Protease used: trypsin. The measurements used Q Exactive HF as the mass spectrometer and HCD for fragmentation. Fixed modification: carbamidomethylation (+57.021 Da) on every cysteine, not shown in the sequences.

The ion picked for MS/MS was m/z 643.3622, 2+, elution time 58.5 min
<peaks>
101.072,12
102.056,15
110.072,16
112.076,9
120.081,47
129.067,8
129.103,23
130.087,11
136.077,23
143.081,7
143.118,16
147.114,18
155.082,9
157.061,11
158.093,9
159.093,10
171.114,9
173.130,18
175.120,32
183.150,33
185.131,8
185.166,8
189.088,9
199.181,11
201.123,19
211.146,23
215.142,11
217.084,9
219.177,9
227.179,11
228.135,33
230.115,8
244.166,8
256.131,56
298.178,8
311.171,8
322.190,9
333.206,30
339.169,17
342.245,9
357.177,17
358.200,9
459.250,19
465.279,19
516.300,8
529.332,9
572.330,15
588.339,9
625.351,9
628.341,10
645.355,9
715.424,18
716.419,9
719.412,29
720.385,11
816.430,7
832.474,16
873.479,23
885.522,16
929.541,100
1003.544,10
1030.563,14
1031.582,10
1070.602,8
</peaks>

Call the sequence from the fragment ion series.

With m/z 643.3622 and charge 2+, the precursor has a neutral mass of 1284.710 Da.

y series, read from the C-terminus, beginning at water plus a proton (19.018):
y1 175.120: +156.102 = R
y2 322.190: +147.070 = F
y3 459.250: +137.060 = H
y4 572.330: +113.080 = L/I
y5 719.412: +147.082 = F
y7 929.541: +210.129 = perhaps L/I + P (order unknown)
Gap between the last y ion and the whole peptide (MH+): 356.18 = a gap of unknown composition

b ladder, starting at 1.007 for a proton, read from the N-terminus:
b1 157.061: +156.054 = Q with the terminal +27.99
b2 256.131: +99.070 = V
b3 357.177: +101.046 = T

That gives [Formyl]-QVT[210.129]FLHFR; these steps do not settle the rest. Mass does not tell L from I, so L stands for either.

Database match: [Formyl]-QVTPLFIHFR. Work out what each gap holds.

210.129 = PL (calculated 210.137)
Whole peptide: calculated 1284.698 Da, measured 1284.710.

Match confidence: 90%
Peak identities: 175.120 y1 +R, 322.190 y2 +F, 459.250 y3 +H, 572.330 y4 +I, 719.412 y5 +F, 832.474 y6 +L, 929.541 y7 +P, 465.279 y7++, 1030.563 y8 +T, 157.061 b1 +[Formyl]-Q, 256.131 b2 +V, 357.177 b3 +T, 158.093 y1-NH3, 339.169 b3-H2O, 129.067 a1, 228.135 a2, 173.130 internal VT-CO, 183.150 internal PL-CO, 201.123 internal VT, 211.146 internal PL, 298.178 internal VTP, 101.072 imm Q, 110.072 imm H, 120.081 imm F